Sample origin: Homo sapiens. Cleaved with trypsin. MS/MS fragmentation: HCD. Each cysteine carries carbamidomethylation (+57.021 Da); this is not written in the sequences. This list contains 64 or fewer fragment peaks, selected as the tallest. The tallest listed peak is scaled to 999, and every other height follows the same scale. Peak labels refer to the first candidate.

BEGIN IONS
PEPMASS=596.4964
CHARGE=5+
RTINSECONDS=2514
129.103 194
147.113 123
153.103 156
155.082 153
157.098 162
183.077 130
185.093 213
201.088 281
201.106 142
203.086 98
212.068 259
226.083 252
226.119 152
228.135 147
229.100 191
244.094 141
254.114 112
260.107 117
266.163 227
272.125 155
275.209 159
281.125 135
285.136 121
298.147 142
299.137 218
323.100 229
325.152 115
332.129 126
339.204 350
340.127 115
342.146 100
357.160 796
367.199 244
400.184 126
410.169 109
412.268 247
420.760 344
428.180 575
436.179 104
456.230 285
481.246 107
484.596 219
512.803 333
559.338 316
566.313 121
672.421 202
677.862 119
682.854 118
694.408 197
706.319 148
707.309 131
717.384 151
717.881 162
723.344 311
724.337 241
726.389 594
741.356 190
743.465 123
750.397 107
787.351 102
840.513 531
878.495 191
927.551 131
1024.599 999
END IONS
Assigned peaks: y1 at 147.113 | y2 at 275.209 | y3 at 412.268 | y4 at 559.338 | y5 at 672.421 | y6 at 743.465 | y7 at 840.513 | y7++ at 420.760 | y8 at 927.551 | y9 at 1024.599 | y9++ at 512.803 | y12++ at 677.862 | y13++ at 726.389 | y13+++ at 484.596 | b2 at 201.088 | b3 at 272.125 | b7 at 741.356 | y1-H2O at 129.103 | y13-H2O++ at 717.384 | y13-NH3++ at 717.881 | b2-H2O at 183.077 | b3-H2O at 254.114 | b4-H2O at 367.199 | b5-H2O at 481.246 | b7-H2O at 723.344 | PS-CO internal at 157.098 | PS internal at 185.093 | PM-CO internal at 201.106 | MA internal at 203.086 | NE-H2O internal at 226.083 | QP internal at 226.119 | LN internal at 228.135 | PM internal at 229.100 | NE internal at 244.094 | MQ internal at 260.107 | HK internal at 266.163 | PSN-H2O internal at 281.125 | FH internal at 285.136 | PSN internal at 299.137 | MAE internal at 332.129 | QPM internal at 357.160 | EPSN internal at 428.180 | PMQV internal at 456.230 | PALFH internal at 566.313 | PALFHK internal at 694.408
Hits:
- EAALNNQPMQVMAEPSNEPSPALFHKK, very high, 99%
Calculated mass: 2977.4426 Da; Mass error: +1.0 ppm; Explained intensity: 78%; Backbone bonds with an ion: 14 of 26; From protein: Histone-lysine N-methyltransferase SMYD1 (SMYD1, Q8NB12); Residues: 463-489; Order not shown by the fragments: E1-A2, L4-Q7, P8-E14, S16-E18